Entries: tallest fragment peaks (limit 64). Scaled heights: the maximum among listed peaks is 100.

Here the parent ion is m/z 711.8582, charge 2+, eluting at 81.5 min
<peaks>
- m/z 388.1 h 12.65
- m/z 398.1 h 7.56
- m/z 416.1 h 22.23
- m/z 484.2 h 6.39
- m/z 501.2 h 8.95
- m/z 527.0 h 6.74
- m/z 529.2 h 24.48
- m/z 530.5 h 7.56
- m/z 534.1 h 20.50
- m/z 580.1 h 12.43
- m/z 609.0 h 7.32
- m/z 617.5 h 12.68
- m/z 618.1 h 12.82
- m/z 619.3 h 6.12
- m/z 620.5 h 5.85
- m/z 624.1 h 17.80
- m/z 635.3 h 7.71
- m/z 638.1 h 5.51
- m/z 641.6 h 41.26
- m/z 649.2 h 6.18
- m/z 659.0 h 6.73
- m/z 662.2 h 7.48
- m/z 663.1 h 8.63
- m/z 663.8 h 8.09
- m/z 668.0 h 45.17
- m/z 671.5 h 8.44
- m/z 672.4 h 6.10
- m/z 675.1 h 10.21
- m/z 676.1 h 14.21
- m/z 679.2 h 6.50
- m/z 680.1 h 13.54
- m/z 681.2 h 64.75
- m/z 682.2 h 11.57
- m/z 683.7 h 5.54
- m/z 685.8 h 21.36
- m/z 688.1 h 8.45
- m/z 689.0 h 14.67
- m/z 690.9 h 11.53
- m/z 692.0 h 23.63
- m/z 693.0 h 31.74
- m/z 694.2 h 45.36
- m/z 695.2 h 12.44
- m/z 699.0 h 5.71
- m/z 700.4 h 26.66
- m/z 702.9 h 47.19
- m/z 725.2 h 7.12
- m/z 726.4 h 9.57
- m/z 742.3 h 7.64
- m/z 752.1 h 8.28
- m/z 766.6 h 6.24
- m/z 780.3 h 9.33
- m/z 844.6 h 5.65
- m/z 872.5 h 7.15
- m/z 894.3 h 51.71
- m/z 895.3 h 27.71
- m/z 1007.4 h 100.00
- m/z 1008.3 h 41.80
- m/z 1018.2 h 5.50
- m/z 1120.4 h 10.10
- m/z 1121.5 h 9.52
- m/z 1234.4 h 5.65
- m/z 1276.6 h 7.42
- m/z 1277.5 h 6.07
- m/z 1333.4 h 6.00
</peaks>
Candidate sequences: {"TSNILNVFEEEK": "very strong"}
Molecular formula: C62H99N15O23 | Order not fixed by the main ion series: T1-S2
Fragment annotation: a4 388.1 | b4-18 398.1 | b4 416.1 | a5 501.2 | b5 529.2 | y4 534.1 | y5-18 663.1 | y5 681.2 | y5 iso1 682.2 | precursor-18^2+ 702.9 | b7 742.3 | y6 780.3 | b8-17 872.5 | y7 894.3 | y7 iso1 895.3 | y8 1007.4 | y8 iso1 1008.3 | y9 1120.4 | y10 1234.4 | b11 1276.6 | b11 iso1 1277.5

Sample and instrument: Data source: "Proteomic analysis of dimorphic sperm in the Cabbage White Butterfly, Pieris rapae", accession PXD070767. Sample organism: Pieris rapae rapae. Sample details: health: wild-caught adult male. Digestion: trypsin. MS instrument: Orbitrap Fusion Lumos | fragmentation: CID. MS2 resolution: low (0.5 m/z tolerance).